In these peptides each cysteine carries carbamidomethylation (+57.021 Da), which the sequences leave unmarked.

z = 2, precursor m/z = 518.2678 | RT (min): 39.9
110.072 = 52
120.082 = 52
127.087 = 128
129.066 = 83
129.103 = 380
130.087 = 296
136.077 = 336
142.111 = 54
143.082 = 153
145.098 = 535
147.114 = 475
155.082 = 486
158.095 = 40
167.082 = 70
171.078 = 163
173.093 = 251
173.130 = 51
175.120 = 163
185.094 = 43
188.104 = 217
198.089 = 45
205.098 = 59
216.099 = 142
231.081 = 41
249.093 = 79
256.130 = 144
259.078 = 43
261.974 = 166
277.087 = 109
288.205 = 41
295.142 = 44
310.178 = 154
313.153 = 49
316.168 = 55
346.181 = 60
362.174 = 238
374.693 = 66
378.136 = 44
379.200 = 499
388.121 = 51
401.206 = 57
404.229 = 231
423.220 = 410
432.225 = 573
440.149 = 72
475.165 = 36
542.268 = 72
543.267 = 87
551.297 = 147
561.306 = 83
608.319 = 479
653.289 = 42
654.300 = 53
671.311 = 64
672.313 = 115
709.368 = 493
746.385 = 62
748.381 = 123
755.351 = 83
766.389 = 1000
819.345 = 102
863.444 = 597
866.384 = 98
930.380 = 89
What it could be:
* TAPGTGFSAAR (very high)
Mods: none
Elemental formula: C44H70N14O15
Monoisotopic mass: 1034.5145 Da
Precursor mass error: +6.3 ppm
Explained intensity: 56%
Cleavages seen: 7 of 10
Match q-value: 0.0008
Protein match: Lysosome-associated membrane glycoprotein 5 (A0A8R2QUK7)
Taxon: Bombyx mori
Fragment assignments: 766.389 y(8), 863.444 y(9), 432.225 y(9)²⁺, 145.098 a(2), 709.368 y(7), 155.082 b(2)-H2O, 608.319 y(6), 423.220 y(9)-H2O²⁺, 173.093 b(2), 404.229 y(4), 175.120 y(1), 143.082 int(AA), 551.297 y(5), 256.130 int(PGT), 216.099 int(GTG), 748.381 y(8)-H2O, 374.693 y(8)-H2O²⁺, 346.181 y(7)-H2O²⁺, 205.098 int(GF), 120.082 F immonium, 313.153 int(PGTG), 198.089 int(GTG-H2O), 158.095 y(1)-NH3

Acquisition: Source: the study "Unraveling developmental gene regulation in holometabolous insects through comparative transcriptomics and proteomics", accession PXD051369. The sample was prepared from Bombyx mori. Conditions of this sample: material: whole animal; time: egg, freshly laid (white); stage: egg. Digestion was done with trypsin. Recorded with HCD fragmentation (instrument: Orbitrap Exploris 480).